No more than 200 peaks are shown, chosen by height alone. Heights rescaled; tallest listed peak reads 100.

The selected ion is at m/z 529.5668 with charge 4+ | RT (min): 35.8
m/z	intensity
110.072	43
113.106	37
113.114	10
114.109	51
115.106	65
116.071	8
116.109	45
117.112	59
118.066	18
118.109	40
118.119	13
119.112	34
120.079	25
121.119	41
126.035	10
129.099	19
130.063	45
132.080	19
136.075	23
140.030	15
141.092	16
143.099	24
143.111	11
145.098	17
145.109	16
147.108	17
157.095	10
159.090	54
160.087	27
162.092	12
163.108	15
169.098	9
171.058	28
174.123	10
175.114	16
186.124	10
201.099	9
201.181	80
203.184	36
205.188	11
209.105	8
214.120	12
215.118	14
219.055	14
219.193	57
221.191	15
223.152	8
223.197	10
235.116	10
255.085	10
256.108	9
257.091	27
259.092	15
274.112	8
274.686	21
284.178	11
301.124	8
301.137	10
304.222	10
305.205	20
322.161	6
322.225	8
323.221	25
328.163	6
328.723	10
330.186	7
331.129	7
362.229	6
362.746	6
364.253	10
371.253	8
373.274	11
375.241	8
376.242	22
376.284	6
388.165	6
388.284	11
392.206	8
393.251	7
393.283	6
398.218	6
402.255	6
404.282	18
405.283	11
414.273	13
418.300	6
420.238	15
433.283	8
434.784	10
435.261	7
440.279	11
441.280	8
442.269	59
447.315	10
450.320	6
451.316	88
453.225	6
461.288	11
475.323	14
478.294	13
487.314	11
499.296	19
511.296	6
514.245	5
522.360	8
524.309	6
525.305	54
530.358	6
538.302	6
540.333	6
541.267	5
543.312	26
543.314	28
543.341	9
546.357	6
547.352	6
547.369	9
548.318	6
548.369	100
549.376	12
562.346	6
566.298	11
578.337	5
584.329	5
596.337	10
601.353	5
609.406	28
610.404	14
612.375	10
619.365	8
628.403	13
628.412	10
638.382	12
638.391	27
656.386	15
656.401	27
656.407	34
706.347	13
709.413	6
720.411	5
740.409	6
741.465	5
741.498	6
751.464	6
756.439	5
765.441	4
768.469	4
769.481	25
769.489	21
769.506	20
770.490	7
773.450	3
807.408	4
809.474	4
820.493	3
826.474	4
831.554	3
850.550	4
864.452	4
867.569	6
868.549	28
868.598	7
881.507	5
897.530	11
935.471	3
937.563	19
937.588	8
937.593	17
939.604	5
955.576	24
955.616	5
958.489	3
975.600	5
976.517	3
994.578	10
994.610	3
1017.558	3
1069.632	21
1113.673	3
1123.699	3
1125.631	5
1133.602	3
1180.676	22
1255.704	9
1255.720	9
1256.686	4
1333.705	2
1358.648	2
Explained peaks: 548.369 -> y2, 451.316 -> y1, 115.106 -> reporter ion, 117.112 -> reporter ion, 442.269 -> b1, 525.305 -> parent-NH3++++, 159.090 -> Imm-W, 114.109 -> reporter ion, 116.109 -> reporter ion, 110.072 -> Imm-H, 121.119 -> reporter ion, 118.109 -> reporter ion, 113.106 -> reporter ion, 119.112 -> reporter ion, 543.314 -> b2, 868.549 -> b5, 638.391 -> b3-H2O, 656.401 -> b3, 955.576 -> b6, 376.242 -> b4-H2O++, 1180.676 -> b8-H2O, 769.489 -> b4, 274.686 -> y2++, 937.563 -> b6-H2O, 478.294 -> b6++, 118.119 -> reporter ion, 414.273 -> a1, 549.376 -> y2 isotope, 214.120 -> int GGV, 628.412 -> a3, 113.114 -> reporter ion, 434.784 -> b5++, 1255.704 -> b9, 770.490 -> b4 isotope, 328.163 -> int GGVN, 530.358 -> y2-H2O, 751.464 -> b4-H2O, 850.550 -> b5-H2O
Best match: [iTRAQ8plex]-HTIIVSWGGVNVPK[iTRAQ8plex] - 99%
Modified residues: an iTRAQ 8-plex tag on the N-terminus and an iTRAQ 8-plex tag on K14 | Mass error: -3.8 ppm | Intensity explained: 40% | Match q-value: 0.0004 | Protein's organism: Mus musculus | Order not shown by the fragments: W7-G9, V10-V12

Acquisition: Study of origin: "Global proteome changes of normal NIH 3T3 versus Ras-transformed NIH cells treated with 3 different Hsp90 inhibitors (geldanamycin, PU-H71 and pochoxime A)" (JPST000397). Taxonomy: Mus musculus. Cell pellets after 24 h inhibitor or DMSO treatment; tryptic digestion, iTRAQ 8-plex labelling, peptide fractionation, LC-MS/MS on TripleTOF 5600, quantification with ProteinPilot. Sample details: material: cultured fibroblast cells; time: 24 h treatment; medium: DMEM with 10% fetal bovine serum; mixed in run: normal NIH-3T3 and Ras-transformed NIH-3T3 cells treated with vehicle (DMSO), geldanamycin, PU-H71 or pochoxime A. Proteins were subjected to digestion with trypsin. The data come from TripleTOF 5600.